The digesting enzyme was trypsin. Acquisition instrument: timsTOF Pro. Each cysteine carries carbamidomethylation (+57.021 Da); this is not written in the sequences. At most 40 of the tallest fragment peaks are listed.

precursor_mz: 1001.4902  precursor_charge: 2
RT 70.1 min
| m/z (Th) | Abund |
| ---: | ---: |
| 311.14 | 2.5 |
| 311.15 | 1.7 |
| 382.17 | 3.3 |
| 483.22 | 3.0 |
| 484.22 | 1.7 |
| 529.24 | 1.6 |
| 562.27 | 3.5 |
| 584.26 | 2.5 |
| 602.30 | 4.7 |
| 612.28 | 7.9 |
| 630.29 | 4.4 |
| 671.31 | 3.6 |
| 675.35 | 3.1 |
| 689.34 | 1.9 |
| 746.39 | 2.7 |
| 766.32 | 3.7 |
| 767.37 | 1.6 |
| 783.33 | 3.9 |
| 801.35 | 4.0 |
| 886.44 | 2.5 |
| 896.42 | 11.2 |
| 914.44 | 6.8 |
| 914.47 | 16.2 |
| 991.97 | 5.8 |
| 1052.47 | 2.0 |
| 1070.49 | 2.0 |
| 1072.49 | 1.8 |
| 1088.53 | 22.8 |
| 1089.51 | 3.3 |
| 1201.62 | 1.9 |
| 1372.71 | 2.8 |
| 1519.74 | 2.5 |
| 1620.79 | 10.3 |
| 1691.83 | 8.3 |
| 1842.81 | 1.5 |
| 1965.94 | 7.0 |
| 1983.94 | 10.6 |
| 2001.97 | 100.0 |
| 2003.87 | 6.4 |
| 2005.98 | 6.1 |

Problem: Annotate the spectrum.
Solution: 311.14 (b2) | 382.17 (b3) | 483.22 (b4) | 562.27 (y5) | 602.30 (a5) | 612.28 (b5-H2O) | 630.29 (b5) | 675.35 (y6) | 746.39 (y7) | 783.33 (b7-H2O) | 801.35 (b7) | 896.42 (b8-H2O) | 914.44 (b8) | 914.47 (y9) | 1070.49 (b10-H2O) | 1088.53 (y11) | 1201.62 (y12) | 1372.71 (y14) | 1519.74 (y15) | 1620.79 (y16) | 1691.83 (y17) | 2001.97 (precursor)

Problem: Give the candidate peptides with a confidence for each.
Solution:
- YFATFGNLSSPAAIM[Oxidation]GNPK (confident, 99%)

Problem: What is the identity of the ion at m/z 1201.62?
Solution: Assignment for m/z 1201.62: y12, i.e. the last 12 residues (LSSPAAIMGNPK), charge 1+.

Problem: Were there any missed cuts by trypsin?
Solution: Zero missed sites.

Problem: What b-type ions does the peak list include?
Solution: b2, b3, b4, b5, b7 and b8.